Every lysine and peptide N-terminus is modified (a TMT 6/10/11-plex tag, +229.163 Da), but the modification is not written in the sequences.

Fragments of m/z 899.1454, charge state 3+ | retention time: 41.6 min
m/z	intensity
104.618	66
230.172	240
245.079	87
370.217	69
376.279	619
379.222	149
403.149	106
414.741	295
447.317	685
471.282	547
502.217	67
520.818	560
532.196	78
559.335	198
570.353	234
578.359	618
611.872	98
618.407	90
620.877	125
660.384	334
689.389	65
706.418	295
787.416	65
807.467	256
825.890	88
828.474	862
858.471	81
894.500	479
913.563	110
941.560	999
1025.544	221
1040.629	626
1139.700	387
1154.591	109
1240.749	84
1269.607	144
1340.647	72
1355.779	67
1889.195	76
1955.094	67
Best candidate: LTDTPAIVVTDADEMSTQMAK
Estimated confidence: 99%
Theoretical neutral mass: 2694.3862 Da | Bond coverage: 17 of 20 | Precursor neutral mass: 2694.414 Da | Order taken from the database: L1-D3, P5-A6
What each peak is: y1 376.279 | y2 447.317 | y3 578.359 | y4 706.418 | y5 807.467 | y6 894.500 | y7 1025.544 | y8 1154.591 | y9 1269.607 | y10 1340.647 | b3 559.335 | b4 660.384 | b6 828.474 | b7 941.560 | b8 1040.629 | b9 1139.700 | b10 1240.749 | b11 1355.779 | y4-NH3 689.389 | a7 913.563 | DE internal 245.079 | TDAD internal 403.149 | tag ion 230.172

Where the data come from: Enzyme: trypsin. Ions fragmented via HCD.